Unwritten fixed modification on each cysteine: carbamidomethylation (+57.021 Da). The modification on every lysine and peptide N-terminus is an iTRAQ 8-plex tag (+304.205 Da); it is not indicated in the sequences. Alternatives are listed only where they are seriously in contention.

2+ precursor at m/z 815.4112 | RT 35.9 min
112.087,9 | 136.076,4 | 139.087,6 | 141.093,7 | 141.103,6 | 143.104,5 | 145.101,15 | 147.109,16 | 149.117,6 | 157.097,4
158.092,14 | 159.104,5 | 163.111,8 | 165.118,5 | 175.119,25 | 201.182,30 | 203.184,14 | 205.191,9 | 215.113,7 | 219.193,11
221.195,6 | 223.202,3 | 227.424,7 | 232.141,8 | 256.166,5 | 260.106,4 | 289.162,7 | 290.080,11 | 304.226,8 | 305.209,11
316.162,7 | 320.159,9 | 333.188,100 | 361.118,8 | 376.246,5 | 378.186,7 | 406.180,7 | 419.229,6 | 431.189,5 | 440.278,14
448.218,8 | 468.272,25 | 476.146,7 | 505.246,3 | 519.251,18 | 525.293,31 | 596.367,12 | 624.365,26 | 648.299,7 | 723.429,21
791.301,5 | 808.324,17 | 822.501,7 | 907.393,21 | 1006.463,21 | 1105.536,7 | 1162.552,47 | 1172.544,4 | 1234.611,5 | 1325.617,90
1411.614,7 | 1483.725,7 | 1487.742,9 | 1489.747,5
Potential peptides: {"YGVVVCEADTGR": 0.99}
PTMs: only the fixed ones
Chemical formula: C62[13C]7H112N19[15N]O23S
Theoretical neutral mass: 1628.8135 Da
Protein match: mannose-1-phosphate guanylyltransferase (GMPPB, A0A8C2SJL2)
Location: 144-155
Taxon: Capra hircus
Measured neutral mass: 1628.808 Da
Order taken from the database: none
Fragment matches: 175.119 y1 +R; 232.141 y2 +G; 333.188 y3 +T; 448.218 y4 +D; 519.251 y5 +A; 648.299 y6 +E; 808.324 y7 +C; 907.393 y8 +V; 1006.463 y9 +V; 1105.536 y10 +V; 1162.552 y11 +G; 468.272 b1 +Y; 525.293 b2 +G; 624.365 b3 +V; 723.429 b4 +V; 822.501 b5 +V; 158.092 y1-NH3; 215.113 y2-NH3; 316.162 y3-NH3; 431.189 y4-NH3; 791.301 y7-NH3; 440.278 a1; 596.367 a3; 157.097 internal GV; 256.166 internal GVV; 260.106 internal VC; 290.080 internal CE; 361.118 internal CEA; 476.146 internal CEAD; 112.087 immonium R-NH3; 136.076 immonium Y

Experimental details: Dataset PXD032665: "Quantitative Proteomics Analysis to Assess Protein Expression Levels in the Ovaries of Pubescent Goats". Species: Capra hircus. Peptides were produced with trypsin as the protease. The data come from Q Exactive HF.